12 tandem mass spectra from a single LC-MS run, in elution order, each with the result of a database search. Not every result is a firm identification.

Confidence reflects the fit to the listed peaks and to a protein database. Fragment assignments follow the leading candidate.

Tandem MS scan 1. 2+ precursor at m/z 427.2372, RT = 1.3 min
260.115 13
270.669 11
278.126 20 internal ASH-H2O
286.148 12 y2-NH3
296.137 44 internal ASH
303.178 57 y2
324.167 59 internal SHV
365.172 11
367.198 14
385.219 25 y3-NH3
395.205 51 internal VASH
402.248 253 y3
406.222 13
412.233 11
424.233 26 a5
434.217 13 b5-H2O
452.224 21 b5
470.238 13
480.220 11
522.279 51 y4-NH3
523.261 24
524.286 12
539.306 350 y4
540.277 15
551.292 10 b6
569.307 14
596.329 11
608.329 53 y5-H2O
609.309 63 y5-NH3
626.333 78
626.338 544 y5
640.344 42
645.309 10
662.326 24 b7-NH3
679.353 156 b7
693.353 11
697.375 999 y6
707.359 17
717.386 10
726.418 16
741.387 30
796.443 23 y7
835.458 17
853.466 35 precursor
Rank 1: GVASHVQR
Reliability: confident
Error: +3.8 ppm; Bond coverage: 7 of 7; Order taken from the database: none

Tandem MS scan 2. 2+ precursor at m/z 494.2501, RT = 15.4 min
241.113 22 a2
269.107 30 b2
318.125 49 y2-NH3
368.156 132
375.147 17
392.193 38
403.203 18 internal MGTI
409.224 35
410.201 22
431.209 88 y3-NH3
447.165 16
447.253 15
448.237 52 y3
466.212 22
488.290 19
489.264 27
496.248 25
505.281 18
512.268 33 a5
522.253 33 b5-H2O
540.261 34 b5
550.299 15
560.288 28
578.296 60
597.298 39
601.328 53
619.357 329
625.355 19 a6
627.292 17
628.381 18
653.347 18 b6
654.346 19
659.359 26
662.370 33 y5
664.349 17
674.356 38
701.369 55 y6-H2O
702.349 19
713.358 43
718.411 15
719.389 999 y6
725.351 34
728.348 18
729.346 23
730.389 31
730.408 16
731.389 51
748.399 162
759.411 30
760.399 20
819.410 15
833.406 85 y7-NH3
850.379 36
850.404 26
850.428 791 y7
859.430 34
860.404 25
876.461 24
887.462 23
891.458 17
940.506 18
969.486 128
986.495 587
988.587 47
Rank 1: HMGTIIC[+57.0215]R
Reliability: confident
Error: +6.7 ppm; Bond coverage: 5 of 7; Order taken from the database: T4-I5, C7-R8

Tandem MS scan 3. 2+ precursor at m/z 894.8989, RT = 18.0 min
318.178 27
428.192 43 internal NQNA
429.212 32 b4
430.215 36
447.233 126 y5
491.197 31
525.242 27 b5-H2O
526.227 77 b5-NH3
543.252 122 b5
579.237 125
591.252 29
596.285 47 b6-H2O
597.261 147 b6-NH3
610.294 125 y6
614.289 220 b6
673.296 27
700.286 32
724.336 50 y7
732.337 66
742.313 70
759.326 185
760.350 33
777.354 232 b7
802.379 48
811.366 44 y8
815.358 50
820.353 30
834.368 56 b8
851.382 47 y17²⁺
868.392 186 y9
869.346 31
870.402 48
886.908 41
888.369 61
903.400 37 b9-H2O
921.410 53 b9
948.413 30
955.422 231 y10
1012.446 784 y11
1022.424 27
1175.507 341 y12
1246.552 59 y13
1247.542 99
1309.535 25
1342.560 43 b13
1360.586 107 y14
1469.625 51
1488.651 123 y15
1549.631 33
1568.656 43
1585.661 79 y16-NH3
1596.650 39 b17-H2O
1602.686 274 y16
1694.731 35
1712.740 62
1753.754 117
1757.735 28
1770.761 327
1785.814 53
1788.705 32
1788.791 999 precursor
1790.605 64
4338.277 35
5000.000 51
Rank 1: SVNQNAYGSGSNYGGTGR
Reliability: confident
Error: +0.5 ppm; Bond coverage: 13 of 17; Order taken from the database: G14-R18

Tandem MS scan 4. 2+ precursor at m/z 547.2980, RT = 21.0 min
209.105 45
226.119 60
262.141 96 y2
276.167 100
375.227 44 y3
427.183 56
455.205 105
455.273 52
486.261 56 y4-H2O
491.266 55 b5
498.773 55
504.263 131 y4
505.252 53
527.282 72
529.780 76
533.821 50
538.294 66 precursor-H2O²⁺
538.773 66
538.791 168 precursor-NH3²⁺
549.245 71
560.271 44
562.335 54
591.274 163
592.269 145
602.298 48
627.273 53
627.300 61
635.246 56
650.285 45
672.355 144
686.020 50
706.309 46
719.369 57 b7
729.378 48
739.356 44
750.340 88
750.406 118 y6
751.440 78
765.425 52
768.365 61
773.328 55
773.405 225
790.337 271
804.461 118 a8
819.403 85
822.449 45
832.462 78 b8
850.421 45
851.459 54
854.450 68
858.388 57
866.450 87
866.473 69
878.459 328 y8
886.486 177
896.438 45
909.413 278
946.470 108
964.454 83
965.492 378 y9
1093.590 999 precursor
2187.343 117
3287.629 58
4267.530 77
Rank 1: KSGAFVELDK
Reliability: confident
Error: -0.1 ppm; Bond coverage: 7 of 9; Order taken from the database: G3-A4, D9-K10
Apparently also in the isolation window: AHITPDDVVK, charge 2, m/z 547.80; its peaks: b2 209.105, y6 672.355, b7 750.340, y7 773.405, y8 886.486

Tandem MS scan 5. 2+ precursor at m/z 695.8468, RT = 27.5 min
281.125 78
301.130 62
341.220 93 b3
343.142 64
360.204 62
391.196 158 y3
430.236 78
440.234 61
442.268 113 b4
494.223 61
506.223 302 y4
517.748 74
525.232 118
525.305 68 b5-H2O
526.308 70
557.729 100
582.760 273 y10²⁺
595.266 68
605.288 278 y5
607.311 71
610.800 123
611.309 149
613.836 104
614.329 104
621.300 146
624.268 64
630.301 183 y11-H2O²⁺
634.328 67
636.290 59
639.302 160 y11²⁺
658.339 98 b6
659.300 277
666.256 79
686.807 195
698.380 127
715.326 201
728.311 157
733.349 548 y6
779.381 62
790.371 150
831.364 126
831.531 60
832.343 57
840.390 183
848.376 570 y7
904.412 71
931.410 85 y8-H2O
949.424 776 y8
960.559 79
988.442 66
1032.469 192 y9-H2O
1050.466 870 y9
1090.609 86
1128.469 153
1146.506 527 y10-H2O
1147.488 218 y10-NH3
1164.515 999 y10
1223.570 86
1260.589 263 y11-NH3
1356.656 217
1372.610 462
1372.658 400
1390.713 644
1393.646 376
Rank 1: LLNTTDQVDESR
Reliability: confident
Error: +3.9 ppm; Bond coverage: 9 of 11; Order taken from the database: E10-R12

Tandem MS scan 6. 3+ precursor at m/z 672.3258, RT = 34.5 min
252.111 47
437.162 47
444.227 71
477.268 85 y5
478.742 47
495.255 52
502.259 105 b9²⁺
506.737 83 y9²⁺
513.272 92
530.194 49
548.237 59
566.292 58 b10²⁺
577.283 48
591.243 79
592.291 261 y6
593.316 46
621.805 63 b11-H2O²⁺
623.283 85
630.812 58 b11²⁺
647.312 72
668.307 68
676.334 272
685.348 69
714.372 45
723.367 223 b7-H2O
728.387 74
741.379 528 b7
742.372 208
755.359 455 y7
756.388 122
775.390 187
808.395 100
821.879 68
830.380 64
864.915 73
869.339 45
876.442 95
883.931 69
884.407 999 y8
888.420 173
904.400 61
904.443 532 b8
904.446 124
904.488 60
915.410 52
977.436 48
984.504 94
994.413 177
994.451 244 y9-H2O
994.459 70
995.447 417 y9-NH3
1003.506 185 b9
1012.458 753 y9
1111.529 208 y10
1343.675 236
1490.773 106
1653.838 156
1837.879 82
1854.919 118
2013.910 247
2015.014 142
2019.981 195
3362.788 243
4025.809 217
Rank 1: EIKPSADYVQEYDGTTAK
Reliability: probable
Error: +1.2 ppm; Bond coverage: 7 of 17; Order taken from the database: E1-D7, G14-K18

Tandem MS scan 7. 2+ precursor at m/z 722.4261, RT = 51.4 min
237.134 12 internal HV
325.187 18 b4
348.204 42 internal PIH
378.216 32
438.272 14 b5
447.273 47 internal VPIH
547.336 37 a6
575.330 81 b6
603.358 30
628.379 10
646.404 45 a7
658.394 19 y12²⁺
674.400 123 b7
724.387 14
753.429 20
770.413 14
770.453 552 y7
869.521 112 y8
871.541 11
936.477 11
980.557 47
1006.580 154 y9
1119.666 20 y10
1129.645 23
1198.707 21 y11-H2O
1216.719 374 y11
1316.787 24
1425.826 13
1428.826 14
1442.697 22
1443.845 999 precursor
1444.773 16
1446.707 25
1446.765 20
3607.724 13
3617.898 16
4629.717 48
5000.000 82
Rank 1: AGVPIHVPALTVNR
Reliability: probable
Error: +1.3 ppm; Bond coverage: 6 of 13; Order taken from the database: A1-G2, P8-R14

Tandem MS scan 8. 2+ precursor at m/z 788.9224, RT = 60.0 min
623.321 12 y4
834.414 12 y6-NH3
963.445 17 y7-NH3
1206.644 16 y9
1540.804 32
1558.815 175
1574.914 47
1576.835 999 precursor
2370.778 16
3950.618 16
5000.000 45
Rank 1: QLELLEIDRYER
Reliability: possible

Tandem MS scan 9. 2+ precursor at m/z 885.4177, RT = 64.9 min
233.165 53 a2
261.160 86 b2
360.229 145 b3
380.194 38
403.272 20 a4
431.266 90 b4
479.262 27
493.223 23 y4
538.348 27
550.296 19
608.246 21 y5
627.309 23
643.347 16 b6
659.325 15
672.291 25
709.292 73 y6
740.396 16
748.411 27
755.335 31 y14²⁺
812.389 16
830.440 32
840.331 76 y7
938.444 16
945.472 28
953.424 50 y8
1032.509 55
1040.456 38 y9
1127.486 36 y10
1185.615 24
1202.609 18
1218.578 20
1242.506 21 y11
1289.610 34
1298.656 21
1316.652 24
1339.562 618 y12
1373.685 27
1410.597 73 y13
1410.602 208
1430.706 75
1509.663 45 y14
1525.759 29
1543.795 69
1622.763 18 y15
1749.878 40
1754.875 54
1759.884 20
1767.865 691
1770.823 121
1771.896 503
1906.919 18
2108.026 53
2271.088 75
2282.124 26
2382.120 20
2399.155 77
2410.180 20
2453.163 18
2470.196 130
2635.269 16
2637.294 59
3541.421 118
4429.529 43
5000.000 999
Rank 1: FLVAPDSSLMTDTGC[+57.0215]R
Reliability: confident
Error: +4.8 ppm; Bond coverage: 12 of 15; Order taken from the database: T13-R16
Apparently also in the isolation window: HEIVAC[+57.0215]IDGLLENER, charge 2, m/z 884.44; its peaks: b3 380.194, b4 479.262, b5 550.296, y7 830.440, b8 938.444, y10 1218.578, y11 1289.610

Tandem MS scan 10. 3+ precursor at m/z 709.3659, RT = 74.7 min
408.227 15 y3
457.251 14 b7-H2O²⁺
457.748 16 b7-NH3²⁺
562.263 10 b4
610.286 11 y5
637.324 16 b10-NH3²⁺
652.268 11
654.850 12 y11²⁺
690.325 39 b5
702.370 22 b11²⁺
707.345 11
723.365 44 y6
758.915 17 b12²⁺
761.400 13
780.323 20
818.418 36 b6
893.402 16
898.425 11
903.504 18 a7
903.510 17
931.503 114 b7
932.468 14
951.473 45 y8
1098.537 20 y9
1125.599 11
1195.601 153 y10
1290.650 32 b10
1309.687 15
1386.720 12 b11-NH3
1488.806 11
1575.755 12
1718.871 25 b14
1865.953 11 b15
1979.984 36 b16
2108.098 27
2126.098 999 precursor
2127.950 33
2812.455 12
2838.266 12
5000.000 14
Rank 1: FREEQKLPFDLLSDFNK
Reliability: confident
Error: -4.0 ppm; Bond coverage: 12 of 16; Order taken from the database: F1-E4, S13-D14

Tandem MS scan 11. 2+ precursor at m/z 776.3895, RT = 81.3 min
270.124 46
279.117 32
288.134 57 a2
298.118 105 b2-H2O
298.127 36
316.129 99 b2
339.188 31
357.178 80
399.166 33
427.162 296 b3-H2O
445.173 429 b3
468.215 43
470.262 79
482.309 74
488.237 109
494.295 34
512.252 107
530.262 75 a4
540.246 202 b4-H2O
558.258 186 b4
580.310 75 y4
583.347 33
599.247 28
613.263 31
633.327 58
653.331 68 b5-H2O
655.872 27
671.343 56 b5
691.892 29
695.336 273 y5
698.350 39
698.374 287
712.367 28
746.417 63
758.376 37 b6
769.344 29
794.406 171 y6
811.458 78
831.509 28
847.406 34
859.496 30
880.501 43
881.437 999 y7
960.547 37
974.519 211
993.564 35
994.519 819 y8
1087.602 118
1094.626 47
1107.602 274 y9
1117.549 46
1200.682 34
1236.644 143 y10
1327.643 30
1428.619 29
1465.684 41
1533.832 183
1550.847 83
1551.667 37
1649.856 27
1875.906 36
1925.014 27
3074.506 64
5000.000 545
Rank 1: EWEIISVDEIYR
Reliability: confident
Error: +1.8 ppm; Bond coverage: 7 of 11; Order taken from the database: E1-W2, E9-R12

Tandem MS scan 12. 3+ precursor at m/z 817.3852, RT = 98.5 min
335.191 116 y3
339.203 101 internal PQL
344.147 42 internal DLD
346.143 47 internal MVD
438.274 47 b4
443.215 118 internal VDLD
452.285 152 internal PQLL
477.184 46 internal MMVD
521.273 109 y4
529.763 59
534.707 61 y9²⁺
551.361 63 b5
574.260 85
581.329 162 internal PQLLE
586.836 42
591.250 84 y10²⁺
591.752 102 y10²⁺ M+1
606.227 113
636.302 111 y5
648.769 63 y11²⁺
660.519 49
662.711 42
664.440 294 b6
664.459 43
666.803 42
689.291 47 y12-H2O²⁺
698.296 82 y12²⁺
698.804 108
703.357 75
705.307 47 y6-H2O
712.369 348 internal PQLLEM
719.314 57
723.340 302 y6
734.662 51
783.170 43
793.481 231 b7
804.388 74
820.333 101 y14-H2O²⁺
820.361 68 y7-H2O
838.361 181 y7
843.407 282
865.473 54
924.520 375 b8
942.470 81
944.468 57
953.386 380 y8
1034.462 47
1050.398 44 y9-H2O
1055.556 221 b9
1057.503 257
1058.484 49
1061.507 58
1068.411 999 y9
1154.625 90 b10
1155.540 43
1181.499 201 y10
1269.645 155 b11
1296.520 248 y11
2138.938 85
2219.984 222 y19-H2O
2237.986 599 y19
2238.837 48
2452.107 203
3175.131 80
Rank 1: LVPQLLEMMVDLDDDSDWSTK
Reliability: confident
Error: -2.2 ppm; Bond coverage: 16 of 20; Order taken from the database: L1-V2, P3-Q4, S19-K21

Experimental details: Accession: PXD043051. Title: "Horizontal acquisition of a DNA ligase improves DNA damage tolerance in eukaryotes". This sample is of Adineta vaga origin. Conditions of this sample: material: whole animal soluble protein extract. The proteins underwent trypsin digestion. Data acquired on timsTOF Pro.